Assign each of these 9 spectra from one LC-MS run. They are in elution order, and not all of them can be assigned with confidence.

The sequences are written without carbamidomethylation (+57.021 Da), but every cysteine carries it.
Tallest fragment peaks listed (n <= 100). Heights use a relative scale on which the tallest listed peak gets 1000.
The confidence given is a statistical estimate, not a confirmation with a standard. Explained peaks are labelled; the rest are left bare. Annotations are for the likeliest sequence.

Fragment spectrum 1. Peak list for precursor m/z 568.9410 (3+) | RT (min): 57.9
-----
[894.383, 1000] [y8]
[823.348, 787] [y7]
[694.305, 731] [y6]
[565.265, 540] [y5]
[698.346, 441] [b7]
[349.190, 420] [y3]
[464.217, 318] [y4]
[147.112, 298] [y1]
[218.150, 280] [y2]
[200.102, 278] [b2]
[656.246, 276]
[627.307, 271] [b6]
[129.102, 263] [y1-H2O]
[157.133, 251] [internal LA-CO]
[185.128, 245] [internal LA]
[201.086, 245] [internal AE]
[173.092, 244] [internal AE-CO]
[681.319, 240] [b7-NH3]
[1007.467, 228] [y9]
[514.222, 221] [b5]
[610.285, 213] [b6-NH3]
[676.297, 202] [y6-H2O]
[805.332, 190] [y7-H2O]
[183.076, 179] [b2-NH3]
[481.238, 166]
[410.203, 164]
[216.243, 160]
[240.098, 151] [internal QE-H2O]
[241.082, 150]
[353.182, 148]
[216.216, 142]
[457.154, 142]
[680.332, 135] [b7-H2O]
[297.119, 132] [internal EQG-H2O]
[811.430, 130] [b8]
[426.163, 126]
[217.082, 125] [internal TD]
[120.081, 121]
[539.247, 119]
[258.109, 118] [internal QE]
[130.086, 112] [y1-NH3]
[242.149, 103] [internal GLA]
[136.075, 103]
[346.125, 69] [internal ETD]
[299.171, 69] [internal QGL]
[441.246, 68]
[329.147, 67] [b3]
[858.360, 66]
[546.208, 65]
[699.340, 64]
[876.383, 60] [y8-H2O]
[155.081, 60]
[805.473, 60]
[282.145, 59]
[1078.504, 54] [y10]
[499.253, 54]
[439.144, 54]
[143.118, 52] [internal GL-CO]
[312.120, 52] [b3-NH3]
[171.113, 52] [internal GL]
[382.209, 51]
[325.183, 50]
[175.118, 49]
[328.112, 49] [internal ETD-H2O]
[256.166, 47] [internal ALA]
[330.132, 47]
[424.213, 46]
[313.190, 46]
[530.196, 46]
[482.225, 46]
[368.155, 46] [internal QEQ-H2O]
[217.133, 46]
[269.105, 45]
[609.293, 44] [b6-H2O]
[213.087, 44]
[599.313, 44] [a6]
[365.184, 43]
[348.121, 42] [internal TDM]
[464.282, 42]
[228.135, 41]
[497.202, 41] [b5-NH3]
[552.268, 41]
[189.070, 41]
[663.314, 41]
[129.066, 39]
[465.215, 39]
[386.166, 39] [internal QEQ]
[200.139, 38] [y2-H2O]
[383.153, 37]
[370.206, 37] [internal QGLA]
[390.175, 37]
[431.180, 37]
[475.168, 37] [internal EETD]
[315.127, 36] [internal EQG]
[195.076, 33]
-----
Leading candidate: AQEQGLALAEETDMAK - 98%
Theoretical neutral mass: 1703.8036 Da
Cleavages seen: 13 of 15
Order not shown by the fragments: A1-Q2, Q4-G5

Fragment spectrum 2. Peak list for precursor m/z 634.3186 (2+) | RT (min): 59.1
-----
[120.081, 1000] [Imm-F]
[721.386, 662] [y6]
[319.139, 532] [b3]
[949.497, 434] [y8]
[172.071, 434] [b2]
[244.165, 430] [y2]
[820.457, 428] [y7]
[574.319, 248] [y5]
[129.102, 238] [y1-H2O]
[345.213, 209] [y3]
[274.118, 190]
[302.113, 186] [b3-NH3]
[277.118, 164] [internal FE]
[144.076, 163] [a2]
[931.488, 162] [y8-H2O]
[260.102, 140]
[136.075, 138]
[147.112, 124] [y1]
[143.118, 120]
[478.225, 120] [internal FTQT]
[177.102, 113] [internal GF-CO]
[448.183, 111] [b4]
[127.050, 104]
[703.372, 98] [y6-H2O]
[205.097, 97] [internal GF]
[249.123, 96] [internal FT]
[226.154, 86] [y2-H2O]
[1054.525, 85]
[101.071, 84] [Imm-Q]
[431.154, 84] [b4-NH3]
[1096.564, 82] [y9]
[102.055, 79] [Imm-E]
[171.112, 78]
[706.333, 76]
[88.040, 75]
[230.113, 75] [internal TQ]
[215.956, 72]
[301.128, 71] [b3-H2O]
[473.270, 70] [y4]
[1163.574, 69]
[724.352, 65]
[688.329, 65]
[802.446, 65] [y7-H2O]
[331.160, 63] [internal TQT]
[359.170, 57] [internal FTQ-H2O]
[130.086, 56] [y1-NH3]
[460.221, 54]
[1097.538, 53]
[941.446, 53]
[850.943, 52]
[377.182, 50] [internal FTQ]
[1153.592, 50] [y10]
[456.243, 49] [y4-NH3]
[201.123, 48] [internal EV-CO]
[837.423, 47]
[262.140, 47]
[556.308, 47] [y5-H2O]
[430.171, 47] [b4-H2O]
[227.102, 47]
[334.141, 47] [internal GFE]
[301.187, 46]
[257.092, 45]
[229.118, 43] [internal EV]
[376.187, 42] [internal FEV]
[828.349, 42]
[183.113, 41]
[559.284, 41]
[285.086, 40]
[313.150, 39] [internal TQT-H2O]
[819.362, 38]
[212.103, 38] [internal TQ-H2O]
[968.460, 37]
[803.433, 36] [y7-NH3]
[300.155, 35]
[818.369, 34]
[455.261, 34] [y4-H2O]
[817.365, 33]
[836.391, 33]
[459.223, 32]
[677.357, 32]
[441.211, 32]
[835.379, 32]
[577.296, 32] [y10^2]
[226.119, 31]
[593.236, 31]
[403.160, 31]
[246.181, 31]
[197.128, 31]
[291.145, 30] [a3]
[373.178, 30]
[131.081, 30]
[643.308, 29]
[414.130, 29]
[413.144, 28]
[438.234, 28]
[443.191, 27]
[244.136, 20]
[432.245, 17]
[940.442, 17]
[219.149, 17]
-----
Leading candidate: NGFEVFTQTPK - 99%
Theoretical neutral mass: 1266.6245 Da
Cleavages seen: 10 of 10
Order not shown by the fragments: none

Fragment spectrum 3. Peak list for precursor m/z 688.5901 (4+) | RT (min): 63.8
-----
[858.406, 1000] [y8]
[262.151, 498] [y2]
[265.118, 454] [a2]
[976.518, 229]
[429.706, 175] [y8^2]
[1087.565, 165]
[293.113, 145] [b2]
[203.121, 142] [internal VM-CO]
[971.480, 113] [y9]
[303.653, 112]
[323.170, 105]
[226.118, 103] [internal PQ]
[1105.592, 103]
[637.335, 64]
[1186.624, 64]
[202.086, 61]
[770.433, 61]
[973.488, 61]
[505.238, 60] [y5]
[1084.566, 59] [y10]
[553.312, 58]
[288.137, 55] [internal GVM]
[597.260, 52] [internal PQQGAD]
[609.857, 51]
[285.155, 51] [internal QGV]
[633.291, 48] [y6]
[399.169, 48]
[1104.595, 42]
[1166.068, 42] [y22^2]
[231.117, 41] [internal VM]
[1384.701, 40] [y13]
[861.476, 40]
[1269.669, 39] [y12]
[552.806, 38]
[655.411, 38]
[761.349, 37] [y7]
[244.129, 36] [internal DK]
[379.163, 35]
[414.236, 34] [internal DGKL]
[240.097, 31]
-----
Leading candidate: YEQGVMVSMVDKDGKLIPQQGADSR - 90%
Theoretical neutral mass: 2750.3368 Da
Cleavages seen: 11 of 24
Order not shown by the fragments: Y1-E2, G4-K12, G14-K15, G21-D23, S24-R25

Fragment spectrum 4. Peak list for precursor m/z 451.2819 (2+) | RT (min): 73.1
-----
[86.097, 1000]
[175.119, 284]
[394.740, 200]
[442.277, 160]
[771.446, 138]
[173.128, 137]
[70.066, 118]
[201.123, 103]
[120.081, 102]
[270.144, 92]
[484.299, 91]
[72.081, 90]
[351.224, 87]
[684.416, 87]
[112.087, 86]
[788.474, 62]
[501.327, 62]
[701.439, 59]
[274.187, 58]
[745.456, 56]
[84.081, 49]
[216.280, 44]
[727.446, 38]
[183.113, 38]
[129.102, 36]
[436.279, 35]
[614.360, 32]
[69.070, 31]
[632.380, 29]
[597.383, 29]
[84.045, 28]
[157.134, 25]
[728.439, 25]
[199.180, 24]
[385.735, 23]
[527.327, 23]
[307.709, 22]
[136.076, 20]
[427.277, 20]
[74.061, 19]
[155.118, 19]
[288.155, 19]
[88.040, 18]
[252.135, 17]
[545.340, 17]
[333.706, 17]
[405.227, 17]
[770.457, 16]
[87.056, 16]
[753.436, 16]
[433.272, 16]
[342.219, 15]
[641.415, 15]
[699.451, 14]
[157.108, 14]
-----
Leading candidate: unassigned

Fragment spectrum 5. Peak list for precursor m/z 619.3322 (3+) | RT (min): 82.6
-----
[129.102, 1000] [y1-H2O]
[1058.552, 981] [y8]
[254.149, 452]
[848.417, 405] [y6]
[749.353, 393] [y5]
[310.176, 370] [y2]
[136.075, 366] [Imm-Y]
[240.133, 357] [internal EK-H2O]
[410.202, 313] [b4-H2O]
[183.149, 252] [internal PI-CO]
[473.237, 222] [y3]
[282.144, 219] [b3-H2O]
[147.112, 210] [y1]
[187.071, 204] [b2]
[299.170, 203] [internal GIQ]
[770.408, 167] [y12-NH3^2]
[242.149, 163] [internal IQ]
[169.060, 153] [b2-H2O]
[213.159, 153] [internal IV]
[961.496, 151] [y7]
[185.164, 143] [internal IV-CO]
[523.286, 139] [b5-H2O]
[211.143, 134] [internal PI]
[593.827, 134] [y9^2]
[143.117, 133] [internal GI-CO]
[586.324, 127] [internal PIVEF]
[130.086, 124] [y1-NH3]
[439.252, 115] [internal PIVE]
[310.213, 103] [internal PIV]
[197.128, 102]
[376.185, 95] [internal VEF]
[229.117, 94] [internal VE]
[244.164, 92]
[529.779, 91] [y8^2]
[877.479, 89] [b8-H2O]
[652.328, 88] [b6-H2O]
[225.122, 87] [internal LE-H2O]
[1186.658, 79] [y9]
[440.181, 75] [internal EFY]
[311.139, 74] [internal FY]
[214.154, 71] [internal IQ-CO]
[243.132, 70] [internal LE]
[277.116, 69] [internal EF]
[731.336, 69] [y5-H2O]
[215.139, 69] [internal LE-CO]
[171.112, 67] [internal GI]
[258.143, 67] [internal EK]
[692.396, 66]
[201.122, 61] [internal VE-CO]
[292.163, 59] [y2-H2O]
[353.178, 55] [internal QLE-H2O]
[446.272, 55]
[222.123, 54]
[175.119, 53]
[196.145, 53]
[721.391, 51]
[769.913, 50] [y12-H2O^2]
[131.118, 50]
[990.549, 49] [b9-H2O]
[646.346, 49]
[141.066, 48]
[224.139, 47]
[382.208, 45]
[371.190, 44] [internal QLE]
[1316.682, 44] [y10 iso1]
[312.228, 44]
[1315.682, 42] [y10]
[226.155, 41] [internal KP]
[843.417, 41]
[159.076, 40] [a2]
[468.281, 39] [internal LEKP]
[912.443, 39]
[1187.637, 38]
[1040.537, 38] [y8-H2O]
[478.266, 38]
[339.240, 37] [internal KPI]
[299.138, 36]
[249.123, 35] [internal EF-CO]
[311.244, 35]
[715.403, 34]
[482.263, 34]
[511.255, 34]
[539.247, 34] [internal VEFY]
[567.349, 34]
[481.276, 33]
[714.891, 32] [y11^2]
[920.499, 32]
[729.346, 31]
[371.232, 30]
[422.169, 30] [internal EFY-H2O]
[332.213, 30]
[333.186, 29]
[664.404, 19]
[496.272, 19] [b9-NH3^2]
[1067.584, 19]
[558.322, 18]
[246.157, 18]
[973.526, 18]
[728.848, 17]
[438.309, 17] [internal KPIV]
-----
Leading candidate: EGIQLEKPIVEFYYK - 99%
Theoretical neutral mass: 1854.9768 Da
Cleavages seen: 11 of 14
Order not shown by the fragments: E1-G2, I3-Q4, E11-F12

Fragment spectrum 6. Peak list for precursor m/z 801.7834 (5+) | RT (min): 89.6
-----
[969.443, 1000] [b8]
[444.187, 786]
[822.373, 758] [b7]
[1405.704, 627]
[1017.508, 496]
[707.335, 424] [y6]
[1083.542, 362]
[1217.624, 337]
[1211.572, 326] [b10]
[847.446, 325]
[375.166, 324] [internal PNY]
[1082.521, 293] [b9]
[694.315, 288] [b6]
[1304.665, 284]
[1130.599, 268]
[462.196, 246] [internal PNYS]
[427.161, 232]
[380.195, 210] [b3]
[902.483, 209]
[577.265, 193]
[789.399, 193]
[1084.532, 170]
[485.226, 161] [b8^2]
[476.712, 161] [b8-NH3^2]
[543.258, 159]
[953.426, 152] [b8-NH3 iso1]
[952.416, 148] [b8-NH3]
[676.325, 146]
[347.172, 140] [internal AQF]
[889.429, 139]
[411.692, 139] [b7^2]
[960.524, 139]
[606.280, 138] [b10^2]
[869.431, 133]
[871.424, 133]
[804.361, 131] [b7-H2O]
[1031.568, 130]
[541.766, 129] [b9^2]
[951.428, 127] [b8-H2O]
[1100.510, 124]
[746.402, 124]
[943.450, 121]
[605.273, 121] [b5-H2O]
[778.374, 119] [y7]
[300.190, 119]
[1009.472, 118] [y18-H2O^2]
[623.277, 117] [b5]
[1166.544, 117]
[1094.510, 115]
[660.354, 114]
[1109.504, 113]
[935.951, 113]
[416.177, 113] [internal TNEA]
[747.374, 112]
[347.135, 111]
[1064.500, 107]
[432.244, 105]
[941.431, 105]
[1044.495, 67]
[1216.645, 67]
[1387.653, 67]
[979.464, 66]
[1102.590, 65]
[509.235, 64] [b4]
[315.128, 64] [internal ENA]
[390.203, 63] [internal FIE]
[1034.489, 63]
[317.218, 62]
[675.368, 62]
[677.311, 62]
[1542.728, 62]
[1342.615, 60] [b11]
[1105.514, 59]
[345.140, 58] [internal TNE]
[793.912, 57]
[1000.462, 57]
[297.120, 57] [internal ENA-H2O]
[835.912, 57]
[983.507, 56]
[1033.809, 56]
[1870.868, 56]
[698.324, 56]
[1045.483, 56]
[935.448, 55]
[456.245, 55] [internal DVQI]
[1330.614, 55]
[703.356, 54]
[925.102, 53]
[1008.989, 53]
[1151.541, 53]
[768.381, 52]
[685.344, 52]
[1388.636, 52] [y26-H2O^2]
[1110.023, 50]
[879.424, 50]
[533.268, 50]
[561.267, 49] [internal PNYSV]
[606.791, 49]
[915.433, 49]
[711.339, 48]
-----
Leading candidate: ELHENAQFIEMSGAGLIESHPHDVQITNEAPNYSVQ - 90%
Theoretical neutral mass: 4003.8647 Da
Cleavages seen: 11 of 35
Order not shown by the fragments: E1-H3, S12-E29, P31-Q36
Probably co-isolated: AAYEAAVAANNAANAALTAENTAIK, 3+, precursor 802.08. Ions: b6 577.265; y6 675.368; b7 676.325; y7 746.402; y8 847.446; y10 1031.568; y12 1216.645

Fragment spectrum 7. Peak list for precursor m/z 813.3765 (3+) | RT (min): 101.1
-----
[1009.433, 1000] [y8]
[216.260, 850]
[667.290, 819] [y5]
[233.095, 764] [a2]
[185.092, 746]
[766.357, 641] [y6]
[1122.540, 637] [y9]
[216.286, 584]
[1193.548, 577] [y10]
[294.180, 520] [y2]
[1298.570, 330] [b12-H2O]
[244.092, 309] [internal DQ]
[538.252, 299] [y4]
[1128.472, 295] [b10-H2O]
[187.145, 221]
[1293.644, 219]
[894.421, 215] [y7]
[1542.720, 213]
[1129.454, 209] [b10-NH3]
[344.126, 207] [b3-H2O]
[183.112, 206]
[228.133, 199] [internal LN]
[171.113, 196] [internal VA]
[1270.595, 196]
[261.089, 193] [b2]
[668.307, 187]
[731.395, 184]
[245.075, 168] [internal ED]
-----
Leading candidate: EMTLNDGHTFVALDQVEDEFK - 90%
Theoretical neutral mass: 2437.1108 Da
Cleavages seen: 9 of 20
Order not shown by the fragments: E1-M2, T3-V11, D18-E19, F20-K21

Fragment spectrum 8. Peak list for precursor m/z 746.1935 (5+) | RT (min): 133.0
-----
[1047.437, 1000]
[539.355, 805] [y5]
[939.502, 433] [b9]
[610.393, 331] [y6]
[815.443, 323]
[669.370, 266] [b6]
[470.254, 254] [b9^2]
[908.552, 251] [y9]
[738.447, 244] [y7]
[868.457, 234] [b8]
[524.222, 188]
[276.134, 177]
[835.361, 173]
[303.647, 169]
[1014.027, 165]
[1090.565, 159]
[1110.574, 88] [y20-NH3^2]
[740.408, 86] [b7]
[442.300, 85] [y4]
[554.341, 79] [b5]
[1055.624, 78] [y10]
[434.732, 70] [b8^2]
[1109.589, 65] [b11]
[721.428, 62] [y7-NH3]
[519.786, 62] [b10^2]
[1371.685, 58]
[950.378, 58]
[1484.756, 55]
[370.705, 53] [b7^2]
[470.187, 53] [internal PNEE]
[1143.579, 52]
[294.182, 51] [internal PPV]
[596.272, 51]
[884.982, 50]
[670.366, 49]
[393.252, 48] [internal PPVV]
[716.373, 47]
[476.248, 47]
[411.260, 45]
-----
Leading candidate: RQLGVDAQAVALGNPNEETAFVLDYFGIQAPPVVK - 90%
Theoretical neutral mass: 3725.9417 Da
Cleavages seen: 13 of 34
Order not shown by the fragments: R1-V5, L12-Y25, G27-I28, P32-K35

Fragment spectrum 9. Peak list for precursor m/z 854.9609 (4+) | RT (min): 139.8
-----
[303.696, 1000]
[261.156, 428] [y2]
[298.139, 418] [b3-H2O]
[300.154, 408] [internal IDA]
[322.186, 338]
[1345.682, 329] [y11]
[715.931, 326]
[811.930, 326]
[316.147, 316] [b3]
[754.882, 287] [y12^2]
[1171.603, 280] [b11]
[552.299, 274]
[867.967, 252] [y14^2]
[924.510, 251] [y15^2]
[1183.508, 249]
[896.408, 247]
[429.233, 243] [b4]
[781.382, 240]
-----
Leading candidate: LDSILSGKLDEVIDALILYDQTQKLEELNK - 90%
Theoretical neutral mass: 3415.8338 Da
Cleavages seen: 8 of 29
Order not shown by the fragments: L1-S3, L5-E11, V12-A15, D20-L28, N29-K30

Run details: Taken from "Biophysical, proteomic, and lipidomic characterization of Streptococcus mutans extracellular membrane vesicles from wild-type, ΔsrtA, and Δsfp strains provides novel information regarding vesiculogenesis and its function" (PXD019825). Source organism: Streptococcus mutans serotype C. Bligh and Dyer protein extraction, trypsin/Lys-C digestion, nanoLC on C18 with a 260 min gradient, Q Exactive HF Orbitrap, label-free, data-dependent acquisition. The sample: material: cytoplasmic membrane; medium: Terleckyj defined medium; genotype: srtA deletion. The peptides result from digestion with trypsin. For these measurements the instrument was Q Exactive HF.